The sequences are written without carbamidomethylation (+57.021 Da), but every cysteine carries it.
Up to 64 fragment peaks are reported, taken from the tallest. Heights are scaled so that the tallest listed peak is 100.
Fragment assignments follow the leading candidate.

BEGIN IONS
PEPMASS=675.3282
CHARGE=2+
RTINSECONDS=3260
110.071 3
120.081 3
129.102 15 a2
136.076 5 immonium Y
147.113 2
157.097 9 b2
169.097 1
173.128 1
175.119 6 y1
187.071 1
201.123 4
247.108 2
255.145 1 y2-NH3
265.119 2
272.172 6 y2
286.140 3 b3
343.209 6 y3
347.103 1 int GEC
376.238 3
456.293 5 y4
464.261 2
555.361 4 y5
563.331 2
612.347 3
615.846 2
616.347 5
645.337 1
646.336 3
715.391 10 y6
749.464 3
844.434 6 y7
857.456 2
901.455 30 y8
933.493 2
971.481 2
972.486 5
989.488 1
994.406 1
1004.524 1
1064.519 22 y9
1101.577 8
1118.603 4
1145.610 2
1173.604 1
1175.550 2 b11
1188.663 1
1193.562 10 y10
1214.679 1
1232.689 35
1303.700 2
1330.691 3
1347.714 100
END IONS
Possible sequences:
1. GVEYGECVLAPR, probability 99%
Modifications: only the fixed ones
Calculated mass: 1348.6445 Da
Share of listed intensity explained: 40%
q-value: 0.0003
Precursor neutral mass: 1348.642 Da

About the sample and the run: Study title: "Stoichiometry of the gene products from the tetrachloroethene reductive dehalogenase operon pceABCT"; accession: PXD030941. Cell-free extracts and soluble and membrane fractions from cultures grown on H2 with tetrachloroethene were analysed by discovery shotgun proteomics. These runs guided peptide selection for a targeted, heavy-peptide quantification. Proteins were proteolysed with trypsin. MS instrument: Orbitrap Exploris 480.